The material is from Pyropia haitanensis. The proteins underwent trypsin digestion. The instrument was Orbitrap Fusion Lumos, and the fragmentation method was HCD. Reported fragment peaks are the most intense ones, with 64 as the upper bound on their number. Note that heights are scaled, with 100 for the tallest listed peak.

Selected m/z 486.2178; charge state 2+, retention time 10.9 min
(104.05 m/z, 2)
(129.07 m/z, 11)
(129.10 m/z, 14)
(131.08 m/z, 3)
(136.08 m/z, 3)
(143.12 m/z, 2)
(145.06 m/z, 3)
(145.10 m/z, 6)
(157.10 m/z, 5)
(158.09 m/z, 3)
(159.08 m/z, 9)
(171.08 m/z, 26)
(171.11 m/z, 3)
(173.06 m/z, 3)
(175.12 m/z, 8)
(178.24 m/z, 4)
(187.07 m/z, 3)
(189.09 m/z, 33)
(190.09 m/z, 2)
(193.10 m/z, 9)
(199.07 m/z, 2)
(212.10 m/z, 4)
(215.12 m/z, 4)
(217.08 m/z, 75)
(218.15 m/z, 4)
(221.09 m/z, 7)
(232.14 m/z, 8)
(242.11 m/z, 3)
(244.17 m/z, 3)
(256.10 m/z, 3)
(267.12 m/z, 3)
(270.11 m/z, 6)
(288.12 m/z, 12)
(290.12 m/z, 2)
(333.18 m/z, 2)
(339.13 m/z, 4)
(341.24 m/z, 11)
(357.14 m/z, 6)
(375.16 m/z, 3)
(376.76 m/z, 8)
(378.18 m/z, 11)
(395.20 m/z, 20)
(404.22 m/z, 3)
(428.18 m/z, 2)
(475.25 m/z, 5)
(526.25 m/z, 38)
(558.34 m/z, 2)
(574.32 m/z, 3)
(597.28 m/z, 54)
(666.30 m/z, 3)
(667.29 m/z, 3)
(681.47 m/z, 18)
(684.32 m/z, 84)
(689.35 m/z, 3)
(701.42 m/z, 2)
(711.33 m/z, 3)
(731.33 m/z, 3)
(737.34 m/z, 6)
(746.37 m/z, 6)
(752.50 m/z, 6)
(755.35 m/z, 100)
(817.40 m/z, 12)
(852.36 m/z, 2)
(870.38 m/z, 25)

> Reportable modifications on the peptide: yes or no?
No reportable modification.

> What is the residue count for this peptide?
It contains 9 residues.

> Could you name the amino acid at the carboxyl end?
Arginine, i.e. R.

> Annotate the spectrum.
y1 +R	175.12
y2 +G	232.14
y3 +Y	395.20
y4 +M	526.25
y5 +A	597.28
y6 +S	684.32
y7 +A	755.35
y7²⁺	378.18
y8 +D	870.38
b2 +TD	217.08
b3 +A	288.12
y1-NH3	158.09
y2-NH3	215.12
y6-H2O	666.30
y6-NH3	667.29
y7-H2O	737.34
y8-H2O	852.36
b2-H2O	199.07
b3-H2O	270.11
b4-H2O	357.14
b5-H2O	428.18
a2	189.09
internal AS-CO	131.08
internal AS	159.08
internal DA	187.07
internal YG-CO	193.10
internal YG	221.09
internal SAM	290.12
immonium M	104.05
immonium Y	136.08
a2 M+1	190.09

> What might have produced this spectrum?
TDASAMYGR
Assignment confidence: secure, 99%